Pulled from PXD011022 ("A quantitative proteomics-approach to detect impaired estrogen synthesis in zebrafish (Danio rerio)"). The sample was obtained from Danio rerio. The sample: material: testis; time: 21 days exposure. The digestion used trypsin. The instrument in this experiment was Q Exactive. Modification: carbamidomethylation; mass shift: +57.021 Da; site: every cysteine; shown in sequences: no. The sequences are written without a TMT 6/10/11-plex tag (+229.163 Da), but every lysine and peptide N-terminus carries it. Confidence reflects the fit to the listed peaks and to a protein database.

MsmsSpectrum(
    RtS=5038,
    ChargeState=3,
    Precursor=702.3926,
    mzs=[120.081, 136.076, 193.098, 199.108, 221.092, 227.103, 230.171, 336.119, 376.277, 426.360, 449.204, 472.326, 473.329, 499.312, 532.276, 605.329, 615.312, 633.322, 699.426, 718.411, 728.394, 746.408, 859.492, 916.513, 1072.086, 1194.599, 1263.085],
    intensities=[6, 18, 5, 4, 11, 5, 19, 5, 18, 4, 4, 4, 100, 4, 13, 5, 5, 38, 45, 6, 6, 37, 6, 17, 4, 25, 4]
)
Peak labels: y1 (376.277), y2 (473.329), y4 (699.426), b3 (532.276), b4 (633.322), b5 (746.408), b6 (859.492), b7 (916.513), b9 (1194.599), b4-H2O (615.312), b5-H2O (728.394), a4 (605.329), a5 (718.411), int(GY-CO) (193.098), int(PE-CO) (199.108), int(GY) (221.092), int(PE) (227.103), int(GYD) (336.119), int(IGYD) (449.204), imm(Y) (136.076), intact tag (230.171)
Assignment: GMNTLIGYDLVPEPK [99%]
Molecular formula: C90[13C]8H159N19[15N]2O27S | Calculated monoisotopic mass: 2104.1644 Da | Mass error: -4.0 ppm | Share of listed intensity explained: 94% | Backbone bonds with an ion: 9 of 14 | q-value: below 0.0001 | Observed mass: 2104.156 Da | Order not fixed by the main ion series: G1-N3, Y8-D9, L10-V11, P12-E13